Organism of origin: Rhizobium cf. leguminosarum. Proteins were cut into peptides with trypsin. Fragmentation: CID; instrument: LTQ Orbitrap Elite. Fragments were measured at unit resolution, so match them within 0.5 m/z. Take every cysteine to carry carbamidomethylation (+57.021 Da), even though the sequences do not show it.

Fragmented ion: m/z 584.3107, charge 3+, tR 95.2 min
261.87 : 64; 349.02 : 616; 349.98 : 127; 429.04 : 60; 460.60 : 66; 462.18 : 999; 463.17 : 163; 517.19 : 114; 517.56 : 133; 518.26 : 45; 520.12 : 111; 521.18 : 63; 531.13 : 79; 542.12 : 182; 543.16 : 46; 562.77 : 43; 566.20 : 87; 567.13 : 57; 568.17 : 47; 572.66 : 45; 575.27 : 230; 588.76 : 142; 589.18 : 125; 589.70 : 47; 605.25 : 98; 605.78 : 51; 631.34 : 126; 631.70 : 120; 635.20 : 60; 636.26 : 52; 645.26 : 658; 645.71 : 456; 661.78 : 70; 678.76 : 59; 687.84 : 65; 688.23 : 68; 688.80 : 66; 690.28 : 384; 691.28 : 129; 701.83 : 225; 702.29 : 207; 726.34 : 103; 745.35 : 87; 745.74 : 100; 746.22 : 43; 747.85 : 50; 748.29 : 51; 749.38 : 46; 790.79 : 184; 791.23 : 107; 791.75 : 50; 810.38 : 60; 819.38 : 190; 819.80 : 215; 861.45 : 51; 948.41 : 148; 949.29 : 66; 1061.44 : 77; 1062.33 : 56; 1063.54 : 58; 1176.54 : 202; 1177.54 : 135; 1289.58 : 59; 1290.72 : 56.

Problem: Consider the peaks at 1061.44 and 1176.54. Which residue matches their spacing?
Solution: The match is aspartate (D): gap 115.10, residue mass 115.03.

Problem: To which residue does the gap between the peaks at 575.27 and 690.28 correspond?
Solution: A residue mass of 115.03, that of aspartate (D), matches the observed gap of 115.01.

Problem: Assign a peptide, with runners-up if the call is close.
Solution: IGEEIKDYLDILSSR (confidence 0.99)

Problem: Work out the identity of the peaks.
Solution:
mz,ion
349.02,y(3)+
429.04,b(4)+
462.18,y(4)+
463.17,y(4)+ M+1
531.13,b(9)++
542.12,b(5)+
543.16,b(5)+ M+1
575.27,y(5)+
588.76,b(10)++
605.25,y(10)++
645.26,b(11)++
661.78,y(11)++
690.28,y(6)+
691.28,y(6)+ M+1
701.83,b(12)++
726.34,y(12)++
745.74,b(13)++
790.79,y(13)++
810.38,y(14)-H2O++
819.80,y(14)++
948.41,b(8)+
949.29,b(8)+ M+1
1061.44,b(9)+
1062.33,b(9)+ M+1
1176.54,b(10)+
1177.54,b(10)+ M+1
1289.58,b(11)+
1290.72,b(11)+ M+1